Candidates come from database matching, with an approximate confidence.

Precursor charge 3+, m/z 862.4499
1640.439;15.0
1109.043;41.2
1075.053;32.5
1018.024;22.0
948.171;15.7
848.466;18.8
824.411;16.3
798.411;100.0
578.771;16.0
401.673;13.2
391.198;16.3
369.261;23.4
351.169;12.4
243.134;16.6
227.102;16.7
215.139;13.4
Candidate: VIRPITEEERANIAESPENYVR [possible]
Neutral mass: 2584.328 Da
Annotation: 824.41 is y(14)(2+), 1109.04 is y(19)(2+), 369.26 is b(3) +VIR, 1018.02 is b(18)(2+), 1075.05 is b(19)(2+) +N

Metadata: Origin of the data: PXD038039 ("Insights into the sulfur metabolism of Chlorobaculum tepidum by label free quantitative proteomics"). Source organism: Chlorobaculum tepidum TLS. Sample details: material: whole cell lysate; time: 40 hours post incubation. Digestion was done with trypsin. MS/MS fragmentation: HCD.